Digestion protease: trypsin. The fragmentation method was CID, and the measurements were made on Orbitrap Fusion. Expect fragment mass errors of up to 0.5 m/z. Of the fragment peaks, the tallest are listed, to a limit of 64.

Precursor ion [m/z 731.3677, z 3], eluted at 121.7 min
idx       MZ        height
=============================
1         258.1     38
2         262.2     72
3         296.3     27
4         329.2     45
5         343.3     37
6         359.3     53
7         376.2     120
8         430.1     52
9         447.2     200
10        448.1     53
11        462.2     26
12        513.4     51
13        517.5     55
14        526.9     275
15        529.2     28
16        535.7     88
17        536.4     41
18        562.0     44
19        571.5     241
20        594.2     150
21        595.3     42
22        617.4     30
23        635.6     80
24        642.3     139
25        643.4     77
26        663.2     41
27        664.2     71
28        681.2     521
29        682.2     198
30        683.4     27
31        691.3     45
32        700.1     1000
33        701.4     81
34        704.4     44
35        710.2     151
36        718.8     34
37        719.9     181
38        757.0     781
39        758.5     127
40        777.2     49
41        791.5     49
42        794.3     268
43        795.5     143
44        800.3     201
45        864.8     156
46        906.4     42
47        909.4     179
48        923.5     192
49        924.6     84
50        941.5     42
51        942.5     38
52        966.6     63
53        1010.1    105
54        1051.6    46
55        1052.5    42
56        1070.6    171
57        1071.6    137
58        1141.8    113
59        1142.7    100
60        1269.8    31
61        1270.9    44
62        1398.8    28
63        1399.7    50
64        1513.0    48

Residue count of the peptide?
Residues: 17.

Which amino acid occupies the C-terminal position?
Arginine, i.e. R.

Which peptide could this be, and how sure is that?
(+229.16)-IWLDPSEAQEISM(+15.99)ANSR
Assignment confidence: 0.99

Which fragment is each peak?
- 262.2: y2 +SR
- 376.2: y3 +N
- 447.2: y4 +A
- 594.2: y5 +M(+15.99)
- 681.2: y6 +S
- 794.3: y7 +I
- 462.2: y8++ +E
- 1051.6: y9 +Q
- 562.0: y10++ +A
- 343.3: b1 +(+229.16)-I
- 529.2: b2 +W
- 642.3: b3 +L
- 941.5: b6 +DPS
- 1070.6: b7 +E
- 535.7: b7++
- 1141.8: b8 +A
- 571.5: b8++
- 1269.8: b9 +Q
- 635.6: b9++
- 1398.8: b10 +E
- 700.1: b10++
- 800.3: b12++ +IS
- 909.4: b14++ +M(+15.99)A
- 430.1: y4-NH3
- 663.2: y6-H2O
- 664.2: y6-NH3
- 906.4: y8-NH3
- 617.4: y11-H2O++
- 923.5: y8 or b6-H2O
- 448.1: y4 isotope
- 595.3: y5 isotope
- 643.4: b3 isotope
- 682.2: y6 isotope
- 795.5: y7 isotope
- 1071.6: b7 isotope
- 1142.7: b8 isotope